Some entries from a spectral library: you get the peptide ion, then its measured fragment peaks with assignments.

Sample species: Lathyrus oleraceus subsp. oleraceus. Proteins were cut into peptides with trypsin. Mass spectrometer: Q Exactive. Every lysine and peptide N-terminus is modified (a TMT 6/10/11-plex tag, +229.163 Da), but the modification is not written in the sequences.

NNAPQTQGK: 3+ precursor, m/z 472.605
115.09 12
119.08 3
173.15 3
186.15 3
188.16 3
198.12 3 int(PQ-CO)
212.10 4
226.12 11 int(PQ)
230.17 38 cleaved tag
253.25 54
255.25 47
257.26 31
259.27 25
265.15 2
272.18 3
282.14 2
292.67 4
309.16 4
316.22 5 a1
344.21 25 b1
351.31 3
376.28 13 y1
430.26 24 a2
433.30 54 y2
441.23 2 b2-NH3
458.26 100 b2
501.30 41 a3
512.27 4 b3-NH3
529.29 65 b3
544.33 13 y3-NH3
561.36 13 y3
626.35 4 b4
644.39 3 y4-H2O
662.40 11 y4
754.40 6 b5
755.42 3
773.43 4 y5-NH3
1220.09 2
1230.67 2
1414.24 2
Chance of being right: 0.99

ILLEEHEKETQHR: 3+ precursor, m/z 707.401
110.07 28 imm. H
158.09 6 y1-NH3
173.15 6
175.12 43 y1
186.15 5
188.16 7
199.18 4
230.17 90 cleaved tag
249.10 4
252.15 9
253.25 100
255.26 99
257.26 92
259.27 89
295.15 4 y2-NH3
312.18 7 y2
313.24 4
315.26 33 a1
343.25 34 b1
440.24 4 y3
456.34 24 b2
541.28 15 y4
569.42 15 b3
670.33 6 y5
698.46 15 b4
799.51 4 a5
827.51 20 b5
982.03 5
1027.59 11 y6
1293.69 8 y8
1422.73 7 y9
1551.78 6 y10
1620.81 5
1664.84 11 y11
1760.93 5
1777.94 7 y12
1947.05 6
1964.06 31
1966.07 6
2120.19 40 precursor
Chance of being right: 0.99

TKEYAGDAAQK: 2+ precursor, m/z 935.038
155.13 3
173.15 4
186.15 3
188.16 4
230.17 57 cleaved tag
251.25 60
253.25 55
257.26 52
259.27 100
303.22 3 a1
315.26 3
331.22 3 b1
343.25 4
351.31 5
376.28 17 y1
458.28 17
477.32 15
504.33 5 y2
575.37 3 y3
592.35 7
612.34 5 b7^2+
646.41 18 y4
660.48 3 a2
688.48 4 b2
789.52 6 a3
817.52 9 b3
818.46 6 y6
916.58 5
952.59 4 a4
980.58 8 b4
1051.62 3 b5
1181.60 3 y9
1223.66 22 b7
1238.02 3
1294.70 3 b8
1365.75 4 b9
1493.81 3 b10
1494.08 3
1710.93 9
1713.95 9
Chance of being right: 0.99

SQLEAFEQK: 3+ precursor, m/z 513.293
110.07 3
112.08 4
120.08 96 imm. F
173.15 5
175.12 3
186.15 3
191.12 7
230.17 44 cleaved tag
240.10 3
249.12 7 int(FE-CO)
253.25 69
255.25 49
257.26 24
259.27 18
277.12 4 int(FE)
289.21 4 a1
317.20 19 b1
334.23 7
376.28 56 y1
417.27 13 a2
427.25 7 b2-H2O
445.26 79 b2
486.32 11 y2-H2O
487.31 32 y2-NH3
504.33 41 y2
505.30 3
530.35 20 a3
558.34 51 b3
598.34 8
615.37 15 y3-H2O
633.38 23 y3
639.41 4
659.39 20 a4
686.38 3
687.39 100 b4
712.42 4
730.43 9 a5
758.42 38 b5
780.45 5 y4
877.50 3
Chance of being right: 0.99

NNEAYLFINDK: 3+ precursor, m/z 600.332
110.07 9
120.08 81 imm. F
136.08 50 imm. Y
175.12 9
230.17 69 cleaved tag
233.17 11
248.18 6
253.25 100
257.26 72
259.27 48
271.66 7
294.15 6
294.21 6
295.64 6
321.45 6
345.20 9
354.31 7
369.99 7
376.27 67 y1
384.27 6
449.88 7
458.26 14 b2
491.30 16 y2
529.32 8
559.30 17 a3
587.30 49 b3
588.31 11
605.35 36 y3
630.34 18 a4
658.34 93 b4
793.40 34 a5
821.40 86 b5
864.64 14
906.49 16 a6
934.48 23 b6
1105.85 12
1116.30 11
1176.83 12
1366.94 13
1694.58 18
Chance of being right: 0.99

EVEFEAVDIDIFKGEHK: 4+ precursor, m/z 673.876
110.07 6 imm. H
120.08 36 imm. F
143.12 6
201.12 17 int(VE-CO)
229.12 8 int(VE)
230.17 51 cleaved tag
253.25 70
255.25 59
257.26 43
259.27 24
277.12 10 int(EF)
331.22 6 a1
344.15 9 int(DID)
359.21 24 b1
376.28 27 y1
430.29 7 a2
458.28 28 b2
513.33 32 y2
559.33 11 a3
587.32 100 b3
642.38 4 y3
699.40 21 y4
706.40 14 a4
734.39 62 b4
835.44 15 a5
863.43 85 b5
902.54 5
934.47 45 b6
1049.61 6
1056.66 18 y5
1148.57 14 b8
1161.70 6
1203.72 37 y6
1276.72 6
1316.81 41 y7
1431.84 33 y8
1505.82 5
1544.92 19 y9
1659.95 21 y10
1759.02 6 y11
Chance of being right: 0.99